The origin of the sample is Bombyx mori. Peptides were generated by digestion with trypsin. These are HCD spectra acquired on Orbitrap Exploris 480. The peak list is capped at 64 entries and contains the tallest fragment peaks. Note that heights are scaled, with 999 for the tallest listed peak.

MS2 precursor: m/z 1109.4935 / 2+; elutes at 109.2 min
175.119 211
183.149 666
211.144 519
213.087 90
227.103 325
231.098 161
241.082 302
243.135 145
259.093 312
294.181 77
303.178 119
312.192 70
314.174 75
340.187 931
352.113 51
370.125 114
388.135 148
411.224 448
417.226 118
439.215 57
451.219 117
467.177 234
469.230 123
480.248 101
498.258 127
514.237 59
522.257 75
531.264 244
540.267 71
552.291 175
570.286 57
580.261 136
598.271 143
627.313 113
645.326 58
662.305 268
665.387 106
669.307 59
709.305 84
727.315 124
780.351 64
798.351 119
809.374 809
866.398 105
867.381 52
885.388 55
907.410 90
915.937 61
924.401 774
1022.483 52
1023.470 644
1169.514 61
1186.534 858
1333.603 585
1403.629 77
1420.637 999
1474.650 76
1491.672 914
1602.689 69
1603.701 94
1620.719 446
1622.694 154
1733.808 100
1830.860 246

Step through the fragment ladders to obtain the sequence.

Precursor at m/z 1109.4935 and 2+, hence neutral mass 2216.972 Da.

y series (read from the C-terminus; start 19.018, water plus a proton):
y1 175.119: +156.101 = R
y2 303.178: +128.059 = Q
y3 417.226: +114.048 = N
y4 531.264: +114.038 = N
y5 662.305: +131.041 = M
y6 809.374: +147.069 = F
y7 924.401: +115.027 = D
y8 1023.470: +99.069 = V
y9 1186.534: +163.064 = Y
y10 1333.603: +147.069 = F
y11 1420.637: +87.034 = S
y12 1491.672: +71.035 = A
y13 1620.719: +129.047 = E
y14 1733.808: +113.089 = L/I
y15 1830.860: +97.052 = P
From the final y ion to the full peptide (MH+): 387.12 = a gap, left open

The b series is read from the N-terminus and starts from a proton (1.007):
b2 259.093: +258.086 = perhaps E + E
b3 388.135: +129.042 = E
b5 598.271: +210.136 = a mass that would fit L/I + P
b6 727.315: +129.044 = E
b7 798.351: +71.036 = A
b8 885.388: +87.037 = S

Putting the steps together: [gap 258.086]EPLEASFYVDFMNNQR. This is not a full sequence. L = Leu or Ile.

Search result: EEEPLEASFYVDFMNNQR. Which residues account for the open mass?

The gap of 258.086 is EE, calculated 258.085.
Its calculated mass is 2216.968 Da, and the precursor gives 2216.972.

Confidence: almost certain
Explained peaks: 175.119: y1; 183.149: int PL-CO; 211.144: int PL; 227.103: int EP; 231.098: a2; 241.082: b2-H2O; 243.135: int LE; 259.093: b2; 303.178: y2; 314.174: int LEA; 340.187: int EPL; 370.125: b3-H2O; 388.135: b3; 411.224: int PLEA; 417.226: y3; 467.177: b4-H2O; 469.230: int EEPL; 498.258: int PLEAS; 514.237: y4-NH3; 531.264: y4; 580.261: b5-H2O; 598.271: b5; 645.326: int PLEASF; 662.305: y5; 709.305: b6-H2O; 727.315: b6; 798.351: b7; 809.374: y6; 867.381: b8-H2O; 885.388: b8; 907.410: y15-NH3(2+); 915.937: y15(2+); 924.401: y7; 1023.470: y8; 1169.514: y9-NH3; 1186.534: y9; 1333.603: y10; 1420.637: y11; 1474.650: y12-NH3; 1491.672: y12; 1602.689: y13-H2O; 1603.701: y13-NH3; 1620.719: y13; 1733.808: y14; 1830.860: y15